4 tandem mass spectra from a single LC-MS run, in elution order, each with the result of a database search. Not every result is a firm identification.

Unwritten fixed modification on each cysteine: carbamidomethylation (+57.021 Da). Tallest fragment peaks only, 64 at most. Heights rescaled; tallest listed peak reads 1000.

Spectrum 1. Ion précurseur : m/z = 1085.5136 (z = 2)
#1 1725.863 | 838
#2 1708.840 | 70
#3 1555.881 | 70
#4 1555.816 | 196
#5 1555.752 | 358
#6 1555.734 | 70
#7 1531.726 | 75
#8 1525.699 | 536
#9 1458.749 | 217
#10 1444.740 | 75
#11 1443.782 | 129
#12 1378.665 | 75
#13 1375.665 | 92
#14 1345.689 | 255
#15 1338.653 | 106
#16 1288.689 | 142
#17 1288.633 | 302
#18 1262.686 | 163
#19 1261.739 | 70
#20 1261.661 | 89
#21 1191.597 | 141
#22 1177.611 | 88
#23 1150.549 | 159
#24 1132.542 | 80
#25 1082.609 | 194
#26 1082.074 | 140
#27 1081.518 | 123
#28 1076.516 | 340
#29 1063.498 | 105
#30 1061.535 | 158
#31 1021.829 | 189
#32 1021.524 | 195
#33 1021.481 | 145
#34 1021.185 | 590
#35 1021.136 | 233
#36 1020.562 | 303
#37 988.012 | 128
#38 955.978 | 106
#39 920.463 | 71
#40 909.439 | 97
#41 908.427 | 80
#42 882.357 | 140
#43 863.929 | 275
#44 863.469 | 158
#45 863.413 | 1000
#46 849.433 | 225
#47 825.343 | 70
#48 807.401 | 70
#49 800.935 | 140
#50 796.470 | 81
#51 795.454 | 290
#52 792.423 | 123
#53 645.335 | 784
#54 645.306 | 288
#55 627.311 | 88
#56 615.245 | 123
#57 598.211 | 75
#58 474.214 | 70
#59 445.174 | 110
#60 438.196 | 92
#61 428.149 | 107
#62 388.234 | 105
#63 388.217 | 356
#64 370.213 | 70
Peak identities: no assignments
Proposed peptide: unassigned
Observed mass: 2169.013 Da

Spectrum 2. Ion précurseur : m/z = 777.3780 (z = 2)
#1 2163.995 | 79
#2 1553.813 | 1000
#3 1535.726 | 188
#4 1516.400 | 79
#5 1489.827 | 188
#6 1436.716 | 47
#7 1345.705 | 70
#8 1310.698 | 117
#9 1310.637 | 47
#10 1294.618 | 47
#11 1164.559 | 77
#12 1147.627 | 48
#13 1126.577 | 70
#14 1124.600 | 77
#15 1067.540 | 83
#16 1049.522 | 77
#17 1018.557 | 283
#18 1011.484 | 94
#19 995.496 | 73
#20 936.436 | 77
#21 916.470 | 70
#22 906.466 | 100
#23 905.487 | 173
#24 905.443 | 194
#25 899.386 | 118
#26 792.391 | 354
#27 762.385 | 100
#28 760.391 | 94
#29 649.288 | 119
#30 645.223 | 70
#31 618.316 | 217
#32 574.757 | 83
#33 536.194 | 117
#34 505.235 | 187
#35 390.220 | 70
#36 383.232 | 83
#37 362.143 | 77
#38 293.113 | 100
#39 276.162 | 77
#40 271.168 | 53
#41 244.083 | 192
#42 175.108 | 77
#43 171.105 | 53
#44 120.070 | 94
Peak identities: {"505.235": "y4", "649.288": "y6", "905.443": "b7", "1049.522": "b9"}
Proposed peptide: (+42.01)-AKMEFQKGSSDQR
Assignment confidence: low, 55%
Observed mass: 1552.741 Da

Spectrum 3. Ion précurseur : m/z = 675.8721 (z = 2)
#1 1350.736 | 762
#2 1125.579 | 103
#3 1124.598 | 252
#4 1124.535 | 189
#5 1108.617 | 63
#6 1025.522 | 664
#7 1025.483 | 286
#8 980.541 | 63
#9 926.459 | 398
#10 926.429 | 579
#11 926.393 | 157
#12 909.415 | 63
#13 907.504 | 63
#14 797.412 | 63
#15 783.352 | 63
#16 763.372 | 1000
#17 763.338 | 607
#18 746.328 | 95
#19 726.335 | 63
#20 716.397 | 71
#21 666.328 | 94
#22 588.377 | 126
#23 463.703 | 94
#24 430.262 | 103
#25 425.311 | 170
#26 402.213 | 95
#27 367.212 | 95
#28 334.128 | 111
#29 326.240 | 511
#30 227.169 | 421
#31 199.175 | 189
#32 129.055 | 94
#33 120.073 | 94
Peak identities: {"763.372": "y6", "926.429": "y7", "1025.522": "y8", "326.240": "b3", "425.311": "b4", "588.377": "b5", "909.415": "y7-NH3", "1350.736": "p"}
Proposed peptide: VIIVYVESICR
Assignment confidence: high, 90%
Molecular formula: C61H103N15O17S
Monoisotopic mass: 1349.7377 Da
Matched intensity: 50%
Taxon: Mus musculus
Observed mass: 1349.730 Da

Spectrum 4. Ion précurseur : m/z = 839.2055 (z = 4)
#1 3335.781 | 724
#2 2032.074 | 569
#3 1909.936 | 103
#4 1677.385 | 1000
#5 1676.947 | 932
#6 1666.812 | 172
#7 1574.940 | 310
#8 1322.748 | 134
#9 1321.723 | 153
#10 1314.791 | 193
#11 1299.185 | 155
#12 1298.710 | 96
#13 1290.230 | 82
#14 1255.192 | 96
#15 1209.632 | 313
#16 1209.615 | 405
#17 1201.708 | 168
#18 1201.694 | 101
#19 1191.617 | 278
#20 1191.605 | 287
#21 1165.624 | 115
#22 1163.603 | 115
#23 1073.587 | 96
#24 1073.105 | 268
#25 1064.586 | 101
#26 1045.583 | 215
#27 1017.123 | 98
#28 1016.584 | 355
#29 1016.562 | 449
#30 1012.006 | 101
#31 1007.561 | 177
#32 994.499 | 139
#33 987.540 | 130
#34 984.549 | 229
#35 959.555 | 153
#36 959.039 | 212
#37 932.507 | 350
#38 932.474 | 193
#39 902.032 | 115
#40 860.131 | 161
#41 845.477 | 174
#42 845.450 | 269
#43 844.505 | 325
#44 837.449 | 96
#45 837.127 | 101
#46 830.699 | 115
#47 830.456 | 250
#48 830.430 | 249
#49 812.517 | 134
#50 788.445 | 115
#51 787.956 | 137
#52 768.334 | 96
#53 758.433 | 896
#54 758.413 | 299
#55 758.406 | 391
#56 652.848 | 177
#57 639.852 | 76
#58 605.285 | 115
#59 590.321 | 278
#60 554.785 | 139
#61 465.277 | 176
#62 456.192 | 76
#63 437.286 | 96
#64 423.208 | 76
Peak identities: no assignments
Proposed peptide: no confident match
Observed mass: 3352.793 Da

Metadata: Species sampled: Mus musculus. The study profiles the extracellular matrix proteome of mouse molar periodontal ligament and how it changes under mechanical loading. Orthodontic tooth movement was induced with a coil spring for 14 days, the contralateral molar served as control, and the mesial (compression) and distal (tension) sides of the ligament were laser-microdissected and analysed separately. The sample: strain: C57BL/6J; material: periodontal ligament, distal side (tension); treatment: orthodontic tooth movement (Ni-Ti coil spring, 25 gf); time: 14 days. Peptides were produced with trypsin as the protease. The mass spectrometer used for acquisition was TripleTOF 5600.